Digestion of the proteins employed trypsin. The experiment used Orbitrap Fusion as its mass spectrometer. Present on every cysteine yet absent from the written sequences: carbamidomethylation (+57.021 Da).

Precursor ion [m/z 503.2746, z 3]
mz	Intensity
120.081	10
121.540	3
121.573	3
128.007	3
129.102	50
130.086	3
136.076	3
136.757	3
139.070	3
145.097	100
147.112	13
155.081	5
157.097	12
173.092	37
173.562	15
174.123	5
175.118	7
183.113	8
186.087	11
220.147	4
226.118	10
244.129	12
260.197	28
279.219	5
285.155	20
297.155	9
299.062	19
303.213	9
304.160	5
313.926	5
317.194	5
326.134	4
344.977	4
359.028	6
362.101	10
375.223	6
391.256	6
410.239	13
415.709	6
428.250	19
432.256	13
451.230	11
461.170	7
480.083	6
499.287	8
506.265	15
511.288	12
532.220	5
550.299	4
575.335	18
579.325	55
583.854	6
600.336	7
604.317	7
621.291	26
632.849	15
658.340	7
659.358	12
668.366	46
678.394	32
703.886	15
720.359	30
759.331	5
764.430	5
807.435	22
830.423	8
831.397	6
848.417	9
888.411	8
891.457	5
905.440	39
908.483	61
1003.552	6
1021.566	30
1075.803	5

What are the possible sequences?
TAADKLTEVFERK
Chance of being right: 99%

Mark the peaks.
y1 = 147.112, y2 = 303.213, y3 = 432.256, y4 = 579.325, y5 = 678.394, y6 = 807.435, y7 = 908.483, y8 = 1021.566, y8++ = 511.288, y9++ = 575.335, y10++ = 632.849, y11++ = 668.366, y12++ = 703.886, b2 = 173.092, b3 = 244.129, b6 = 600.336, b8 = 830.423, y1-H2O = 129.102, y1-NH3 = 130.086, y7-NH3 = 891.457, y8-H2O = 1003.552, y11-H2O++ = 659.358, b2-H2O = 155.081, b3-H2O = 226.118, a2 = 145.097, internal ADKL = 428.250, immonium F = 120.081
Apparently also in the isolation window: VGQVDMDIK (2+), giving b2 = 157.097, y2 = 260.197, b3 = 285.155, y3 = 375.223, y4 = 506.265, y5 = 621.291, y6 = 720.359, y7 = 848.417, y8 = 905.440